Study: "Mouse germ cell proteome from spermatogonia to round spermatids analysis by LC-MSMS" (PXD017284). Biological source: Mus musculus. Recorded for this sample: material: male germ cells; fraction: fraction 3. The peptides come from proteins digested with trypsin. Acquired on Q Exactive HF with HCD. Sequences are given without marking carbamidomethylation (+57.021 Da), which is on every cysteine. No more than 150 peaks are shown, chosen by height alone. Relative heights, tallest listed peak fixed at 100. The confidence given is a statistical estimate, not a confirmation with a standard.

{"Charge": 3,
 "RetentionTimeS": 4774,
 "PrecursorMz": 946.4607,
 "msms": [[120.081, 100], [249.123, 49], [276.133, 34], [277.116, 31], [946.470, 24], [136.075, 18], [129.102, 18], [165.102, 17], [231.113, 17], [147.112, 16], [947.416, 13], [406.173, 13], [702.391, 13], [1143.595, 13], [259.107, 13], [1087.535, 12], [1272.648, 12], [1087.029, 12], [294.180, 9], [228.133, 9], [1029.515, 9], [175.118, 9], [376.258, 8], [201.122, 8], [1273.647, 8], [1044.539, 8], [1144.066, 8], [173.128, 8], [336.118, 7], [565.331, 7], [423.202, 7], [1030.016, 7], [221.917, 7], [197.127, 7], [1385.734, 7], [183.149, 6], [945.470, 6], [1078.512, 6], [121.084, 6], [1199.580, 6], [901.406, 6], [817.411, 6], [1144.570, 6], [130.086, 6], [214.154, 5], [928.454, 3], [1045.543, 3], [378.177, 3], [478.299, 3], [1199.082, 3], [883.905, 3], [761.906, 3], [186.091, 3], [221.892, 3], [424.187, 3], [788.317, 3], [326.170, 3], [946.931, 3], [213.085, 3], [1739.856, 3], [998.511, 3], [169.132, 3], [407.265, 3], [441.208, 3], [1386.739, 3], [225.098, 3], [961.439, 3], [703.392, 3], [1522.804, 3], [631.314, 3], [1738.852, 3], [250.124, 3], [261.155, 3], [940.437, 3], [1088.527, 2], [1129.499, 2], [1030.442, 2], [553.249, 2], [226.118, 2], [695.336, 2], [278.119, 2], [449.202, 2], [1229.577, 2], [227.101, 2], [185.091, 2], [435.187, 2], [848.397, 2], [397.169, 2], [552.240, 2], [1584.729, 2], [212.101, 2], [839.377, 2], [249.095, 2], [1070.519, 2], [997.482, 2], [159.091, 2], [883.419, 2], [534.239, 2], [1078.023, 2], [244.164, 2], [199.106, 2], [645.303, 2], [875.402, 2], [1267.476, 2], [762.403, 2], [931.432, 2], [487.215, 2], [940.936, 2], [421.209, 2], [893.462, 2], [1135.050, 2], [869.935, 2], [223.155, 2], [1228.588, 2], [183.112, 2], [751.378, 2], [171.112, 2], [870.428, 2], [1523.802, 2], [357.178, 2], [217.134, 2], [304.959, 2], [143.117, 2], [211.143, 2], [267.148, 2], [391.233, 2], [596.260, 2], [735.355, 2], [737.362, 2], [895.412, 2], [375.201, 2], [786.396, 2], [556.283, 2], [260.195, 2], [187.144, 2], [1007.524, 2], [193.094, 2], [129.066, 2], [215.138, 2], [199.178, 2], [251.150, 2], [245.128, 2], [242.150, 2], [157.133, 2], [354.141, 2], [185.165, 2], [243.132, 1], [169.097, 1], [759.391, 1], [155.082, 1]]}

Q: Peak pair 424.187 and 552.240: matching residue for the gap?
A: The step is 128.053; glutamine (Q) has residue mass 128.059 and matches it.

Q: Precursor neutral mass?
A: 2836.360 Da, found by subtracting 1.00728 from the m/z and multiplying the difference by 3.

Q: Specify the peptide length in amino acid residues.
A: Residue count: 24.

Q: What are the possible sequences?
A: EFFQIDGYVTDHIEVVQDHSALFK (confidence 0.99)

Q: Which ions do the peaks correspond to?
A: immonium F 120.08, a2 249.12, internal FQ 276.13, b2 277.12, immonium Y 136.08, y1-H2O 129.10, y1 147.11, b3-H2O 406.17, y6 702.39, y10 1143.60, b2-H2O 259.11, y19(2+) 13C 1087.54, y11 1272.65, y19(2+) 1087.03, y2 294.18, internal VQ 228.13, y18(2+) 1029.52, internal VT 201.12, y11 13C 1273.65, y9 1044.54, internal VT-CO 173.13, internal DGY 336.12, y5 565.33, internal FFQ 423.20, y18(2+) 13C 1030.02, y12 1385.73, y19-NH3(2+) 1078.51, immonium F 13C 121.08, y21-NH3(2+) 13C 1199.58, y7 817.41, y1-NH3 130.09, internal QI-CO 214.15, y8-NH3 928.45, y9 13C 1045.54, y4 478.30, y21-NH3(2+) 1199.08, y13(2+) 761.91, b3 424.19, y15 13C 1739.86, y3 407.27, y12 13C 1386.74, internal HS 225.10, y6 13C 703.39, y13 1522.80, y15 1738.85, a2 13C 250.12, prec-H2O(3+) 940.44, b2 13C 278.12, internal IDGY 449.20, internal DGYV 435.19, b4 552.24, b14-NH3(2+) 839.38, b4-H2O 534.24, y19-H2O(2+) 1078.02, y13(2+) 13C 762.40, internal GYVT 421.21, y20-NH3(2+) 1135.05, y15(2+) 869.94, internal HI-CO 223.16, internal VT-H2O 183.11, y13 13C 1523.80, internal IE-CO 215.14, internal HI 251.15, internal QI 242.15, internal TDH 354.14, internal IE 243.13

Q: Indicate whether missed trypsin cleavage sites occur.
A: Missed cleavages: none.

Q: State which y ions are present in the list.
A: y1, y2, y3, y4, y5, y6, y7, y9, y10, y11, y12, y13, y15, y18 and y19.